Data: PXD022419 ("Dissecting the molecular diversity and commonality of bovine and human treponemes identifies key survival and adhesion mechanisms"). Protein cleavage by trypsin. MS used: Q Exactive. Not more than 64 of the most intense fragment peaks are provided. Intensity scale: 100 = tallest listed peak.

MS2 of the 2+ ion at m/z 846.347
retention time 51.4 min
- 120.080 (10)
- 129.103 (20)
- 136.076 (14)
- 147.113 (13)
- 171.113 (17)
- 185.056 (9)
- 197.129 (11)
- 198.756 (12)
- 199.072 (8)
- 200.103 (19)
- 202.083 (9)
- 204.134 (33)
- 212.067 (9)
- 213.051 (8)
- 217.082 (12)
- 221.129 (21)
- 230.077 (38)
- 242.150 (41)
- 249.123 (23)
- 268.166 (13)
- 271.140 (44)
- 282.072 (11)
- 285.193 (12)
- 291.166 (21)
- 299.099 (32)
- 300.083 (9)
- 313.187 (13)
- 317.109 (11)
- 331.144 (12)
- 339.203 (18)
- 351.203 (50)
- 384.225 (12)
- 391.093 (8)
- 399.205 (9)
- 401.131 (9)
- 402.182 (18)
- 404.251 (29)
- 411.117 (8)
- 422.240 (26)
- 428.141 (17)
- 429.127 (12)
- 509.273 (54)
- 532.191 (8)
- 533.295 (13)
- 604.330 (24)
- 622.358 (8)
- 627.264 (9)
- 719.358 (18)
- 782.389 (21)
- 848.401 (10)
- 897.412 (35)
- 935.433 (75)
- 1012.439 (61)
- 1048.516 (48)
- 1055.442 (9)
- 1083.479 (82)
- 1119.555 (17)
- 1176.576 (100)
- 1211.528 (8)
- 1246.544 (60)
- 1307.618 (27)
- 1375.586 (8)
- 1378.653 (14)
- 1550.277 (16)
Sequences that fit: {"DNSEYADDC[Carbamidomethyl]ISAFGK": 0.99}
Calculated mass: 1690.6781 Da | Share of listed intensity explained: 46% | Bonds covered: 13 of 14 | Observed mass: 1690.679 Da
Fragment annotation:
- 120.080 (10) imm F
- 129.103 (20) y1-H2O
- 136.076 (14) imm Y
- 147.113 (13) y1
- 171.113 (17) ?
- 185.056 (9) ?
- 197.129 (11) ?
- 198.756 (12) ?
- 199.072 (8) int SE-H2O
- 200.103 (19) ?
- 202.083 (9) a2
- 204.134 (33) y2
- 212.067 (9) b2-H2O
- 213.051 (8) b2-NH3
- 217.082 (12) int SE
- 221.129 (21) ?
- 230.077 (38) b2
- 242.150 (41) ?
- 249.123 (23) ?
- 268.166 (13) ?
- 271.140 (44) ?
- 282.072 (11) ?
- 285.193 (12) ?
- 291.166 (21) ?
- 299.099 (32) b3-H2O
- 300.083 (9) b3-NH3
- 313.187 (13) ?
- 317.109 (11) b3
- 331.144 (12) ?
- 339.203 (18) ?
- 351.203 (50) y3
- 384.225 (12) ?
- 391.093 (8) int DDC[Carbamidomethyl]
- 399.205 (9) ?
- 401.131 (9) ?
- 402.182 (18) ?
- 404.251 (29) ?
- 411.117 (8) ?
- 422.240 (26) y4
- 428.141 (17) b4-H2O
- 429.127 (12) b4-NH3
- 509.273 (54) y5
- 532.191 (8) ?
- 533.295 (13) ?
- 604.330 (24) ?
- 622.358 (8) y6
- 627.264 (9) ?
- 719.358 (18) ?
- 782.389 (21) y7
- 848.401 (10) ?
- 897.412 (35) y8
- 935.433 (75) ?
- 1012.439 (61) y9
- 1048.516 (48) ?
- 1055.442 (9) ?
- 1083.479 (82) y10
- 1119.555 (17) ?
- 1176.576 (100) ?
- 1211.528 (8) ?
- 1246.544 (60) y11
- 1307.618 (27) ?
- 1375.586 (8) y12
- 1378.653 (14) ?
- 1550.277 (16) ?